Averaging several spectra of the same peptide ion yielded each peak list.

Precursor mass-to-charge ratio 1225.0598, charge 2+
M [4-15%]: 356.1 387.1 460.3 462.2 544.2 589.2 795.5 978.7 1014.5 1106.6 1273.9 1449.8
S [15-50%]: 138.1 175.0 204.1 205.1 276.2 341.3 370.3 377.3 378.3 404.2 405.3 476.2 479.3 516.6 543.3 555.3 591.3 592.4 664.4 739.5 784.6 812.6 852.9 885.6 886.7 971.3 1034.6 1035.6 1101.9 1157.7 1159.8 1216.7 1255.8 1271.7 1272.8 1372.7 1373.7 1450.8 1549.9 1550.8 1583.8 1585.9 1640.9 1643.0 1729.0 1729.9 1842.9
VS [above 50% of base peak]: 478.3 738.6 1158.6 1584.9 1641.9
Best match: GM[+15.9949]LSMANSGPNTNGSQ[+0.9840]FFITTTR
Est. probability: 90%
Other contenders: GM[+15.9949]LSMANSGPNTN[+0.9840]GSQFFITTTR - 5%
Elemental formula: C102H161N29O37S2
Calculated monoisotopic mass: 2448.1050 Da
Matched intensity: 56%
Backbone bonds with an ion: 17 of 22
Peak assignments for the first candidate: y(1) 175.0 | y(2) 276.2 | y(3) 377.3 | y(4) 478.3 | y(5) 591.3 | y(6) 738.6 | y(7) 885.6 | y(8) 1014.5 | y(10) 1158.6 | y(11) 1272.8 | y(12) 1373.7 | y(14) 1584.9 | y(15) 1641.9 | y(16) 1729.0 | y(17) 1842.9 | b(2) 205.1 | b(4) 405.3 | y(4)-H2O 460.3 | y(15)-H2O(2+) 812.6 | b(4)-H2O 387.1 | b(6)-H2O 589.2 | y(4)+i 479.3 | y(10)+i 1159.8 | y(11)+i 1273.9 | y(14)+i 1585.9 | y(15)+i 1643.0 | y(16)+i 1729.9

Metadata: Sample species: Zea mays. Fragmentation = HCD. The fragment scans are low resolution (about ±0.5 m/z).